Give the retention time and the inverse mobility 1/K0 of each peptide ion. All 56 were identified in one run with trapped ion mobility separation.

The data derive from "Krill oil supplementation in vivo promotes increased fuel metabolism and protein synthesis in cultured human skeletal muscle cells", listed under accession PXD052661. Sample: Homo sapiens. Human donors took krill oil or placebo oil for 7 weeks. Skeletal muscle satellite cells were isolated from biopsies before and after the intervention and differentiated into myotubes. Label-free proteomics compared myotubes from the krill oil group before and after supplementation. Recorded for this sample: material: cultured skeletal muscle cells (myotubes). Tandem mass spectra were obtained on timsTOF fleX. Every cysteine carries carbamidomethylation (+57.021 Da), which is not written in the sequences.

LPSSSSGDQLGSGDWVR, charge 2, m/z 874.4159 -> 1/K0 0.970, RT 25.8 min
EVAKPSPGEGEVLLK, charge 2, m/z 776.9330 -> 1/K0 0.950, RT 19.4 min
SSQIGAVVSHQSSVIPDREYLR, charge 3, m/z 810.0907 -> 1/K0 0.926, RT 25.7 min
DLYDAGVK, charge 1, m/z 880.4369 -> 1/K0 1.238, RT 16.4 min
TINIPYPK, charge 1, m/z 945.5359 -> 1/K0 1.266, RT 25.0 min
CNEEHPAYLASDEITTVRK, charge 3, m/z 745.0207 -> 1/K0 0.893, RT 19.0 min
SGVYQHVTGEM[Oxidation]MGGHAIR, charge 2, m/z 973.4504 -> 1/K0 1.030, RT 13.9 min
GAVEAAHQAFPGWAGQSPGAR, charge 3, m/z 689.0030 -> 1/K0 0.863, RT 24.3 min
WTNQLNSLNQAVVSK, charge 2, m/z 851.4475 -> 1/K0 1.000, RT 28.1 min
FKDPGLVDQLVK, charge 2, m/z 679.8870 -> 1/K0 0.905, RT 28.3 min
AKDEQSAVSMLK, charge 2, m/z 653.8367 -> 1/K0 0.872, RT 14.0 min
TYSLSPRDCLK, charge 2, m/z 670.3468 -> 1/K0 0.884, RT 23.7 min
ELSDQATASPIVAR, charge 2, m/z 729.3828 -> 1/K0 0.905, RT 20.3 min
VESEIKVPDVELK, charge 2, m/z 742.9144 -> 1/K0 0.926, RT 27.9 min
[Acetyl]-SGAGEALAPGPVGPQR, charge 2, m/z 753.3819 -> 1/K0 0.948, RT 25.8 min
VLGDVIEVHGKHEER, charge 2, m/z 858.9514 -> 1/K0 1.036, RT 12.9 min
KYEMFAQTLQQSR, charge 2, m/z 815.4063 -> 1/K0 0.960, RT 21.5 min
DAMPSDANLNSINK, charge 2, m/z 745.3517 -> 1/K0 0.911, RT 21.8 min
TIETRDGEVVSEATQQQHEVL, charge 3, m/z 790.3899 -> 1/K0 0.911, RT 26.2 min
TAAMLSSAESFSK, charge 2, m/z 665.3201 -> 1/K0 0.857, RT 22.9 min
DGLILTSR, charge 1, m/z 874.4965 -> 1/K0 1.247, RT 22.4 min
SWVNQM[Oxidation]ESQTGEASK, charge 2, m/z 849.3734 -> 1/K0 0.947, RT 12.6 min
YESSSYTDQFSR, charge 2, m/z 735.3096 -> 1/K0 0.894, RT 16.8 min
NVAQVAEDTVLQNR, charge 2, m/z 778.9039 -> 1/K0 0.940, RT 28.2 min
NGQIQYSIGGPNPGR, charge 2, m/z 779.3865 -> 1/K0 0.924, RT 19.8 min
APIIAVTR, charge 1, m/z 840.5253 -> 1/K0 1.219, RT 18.6 min
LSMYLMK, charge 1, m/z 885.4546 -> 1/K0 1.249, RT 26.6 min
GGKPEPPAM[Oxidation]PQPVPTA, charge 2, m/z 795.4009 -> 1/K0 0.946, RT 17.0 min
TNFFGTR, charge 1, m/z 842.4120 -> 1/K0 1.211, RT 17.7 min
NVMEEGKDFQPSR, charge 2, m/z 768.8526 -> 1/K0 0.951, RT 14.9 min
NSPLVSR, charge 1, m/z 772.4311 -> 1/K0 1.161, RT 9.1 min
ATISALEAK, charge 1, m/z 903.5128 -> 1/K0 1.263, RT 16.1 min
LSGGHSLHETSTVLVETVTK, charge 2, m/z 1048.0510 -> 1/K0 1.145, RT 22.6 min
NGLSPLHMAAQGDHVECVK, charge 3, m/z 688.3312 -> 1/K0 0.884, RT 20.3 min
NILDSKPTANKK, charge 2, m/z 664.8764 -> 1/K0 0.892, RT 8.3 min
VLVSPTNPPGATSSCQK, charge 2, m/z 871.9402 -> 1/K0 0.982, RT 17.7 min
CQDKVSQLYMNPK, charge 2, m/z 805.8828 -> 1/K0 0.972, RT 15.7 min
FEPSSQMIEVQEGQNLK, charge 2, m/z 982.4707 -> 1/K0 1.039, RT 27.9 min
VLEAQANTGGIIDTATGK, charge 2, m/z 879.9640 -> 1/K0 1.003, RT 26.2 min
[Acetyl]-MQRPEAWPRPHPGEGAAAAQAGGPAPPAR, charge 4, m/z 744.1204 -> 1/K0 0.941, RT 21.5 min
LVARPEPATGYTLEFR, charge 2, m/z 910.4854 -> 1/K0 1.051, RT 27.2 min
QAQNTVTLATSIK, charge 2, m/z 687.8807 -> 1/K0 0.902, RT 21.0 min
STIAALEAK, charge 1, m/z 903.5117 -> 1/K0 1.262, RT 16.1 min
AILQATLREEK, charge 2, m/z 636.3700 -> 1/K0 0.897, RT 16.4 min
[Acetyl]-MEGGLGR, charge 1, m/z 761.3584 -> 1/K0 1.152, RT 19.1 min
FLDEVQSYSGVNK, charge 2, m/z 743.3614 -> 1/K0 0.927, RT 25.5 min
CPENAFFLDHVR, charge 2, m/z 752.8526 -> 1/K0 0.967, RT 26.5 min
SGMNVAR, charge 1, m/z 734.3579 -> 1/K0 1.131, RT 7.4 min
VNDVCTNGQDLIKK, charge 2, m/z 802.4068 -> 1/K0 0.958, RT 15.0 min
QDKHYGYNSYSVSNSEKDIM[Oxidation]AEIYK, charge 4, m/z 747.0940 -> 1/K0 0.895, RT 24.4 min
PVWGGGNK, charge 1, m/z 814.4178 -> 1/K0 1.182, RT 10.0 min
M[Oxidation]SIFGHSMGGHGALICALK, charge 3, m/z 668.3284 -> 1/K0 0.860, RT 28.1 min
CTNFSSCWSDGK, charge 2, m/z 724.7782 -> 1/K0 0.883, RT 18.4 min
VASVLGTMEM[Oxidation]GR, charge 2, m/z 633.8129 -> 1/K0 0.866, RT 23.1 min
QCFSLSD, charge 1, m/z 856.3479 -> 1/K0 1.207, RT 22.6 min
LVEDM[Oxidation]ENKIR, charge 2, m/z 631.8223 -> 1/K0 0.871, RT 9.3 min